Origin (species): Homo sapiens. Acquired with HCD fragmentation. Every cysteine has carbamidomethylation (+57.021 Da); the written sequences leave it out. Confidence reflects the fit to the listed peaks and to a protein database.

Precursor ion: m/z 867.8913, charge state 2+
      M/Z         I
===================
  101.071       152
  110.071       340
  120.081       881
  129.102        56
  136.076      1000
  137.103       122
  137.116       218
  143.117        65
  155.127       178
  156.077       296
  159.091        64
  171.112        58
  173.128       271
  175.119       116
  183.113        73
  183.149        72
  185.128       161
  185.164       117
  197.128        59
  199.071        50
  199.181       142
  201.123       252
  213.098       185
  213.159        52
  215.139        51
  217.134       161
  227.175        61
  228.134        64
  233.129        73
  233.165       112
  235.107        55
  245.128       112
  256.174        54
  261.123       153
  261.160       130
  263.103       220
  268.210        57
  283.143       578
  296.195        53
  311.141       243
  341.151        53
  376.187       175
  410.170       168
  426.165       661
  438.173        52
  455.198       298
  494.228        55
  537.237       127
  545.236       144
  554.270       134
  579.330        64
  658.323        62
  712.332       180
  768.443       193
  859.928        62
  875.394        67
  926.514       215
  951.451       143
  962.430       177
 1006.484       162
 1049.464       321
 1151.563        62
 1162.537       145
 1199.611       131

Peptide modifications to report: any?
No, nothing to report.

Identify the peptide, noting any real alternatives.
YFDFLSSYSAVNQGH (99%)

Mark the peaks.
{"y(1)+": 156.077, "y(2)+": 213.098, "y(3)+": 341.151, "y(4)+": 455.198, "y(5)+": 554.270, "y(7)+": 712.332, "y(8)+": 875.394, "y(9)+": 962.430, "y(10)+": 1049.464, "y(11)+": 1162.537, "b(2)+": 311.141, "b(3)+": 426.165, "y(4)-NH3+": 438.173, "y(5)-NH3+": 537.237, "a(2)+": 283.143, "internal AV-CO": 143.117, "internal AV": 171.112, "internal LS-CO": 173.128, "internal LS-H2O": 183.113, "internal LS": 201.123, "internal FL-CO": 233.165, "internal FD-CO": 235.107, "internal FL": 261.160, "internal FD": 263.103, "internal DFL": 376.187, "internal FDF": 410.170, "immonium Q": 101.071, "immonium H": 110.071, "immonium F": 120.081, "immonium Y": 136.076}

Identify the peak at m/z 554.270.
m/z 554.270 is due to y(5)+, that is, the last 5 residues (VNQGH), charge 1+.

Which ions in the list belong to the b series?
b2 and b3.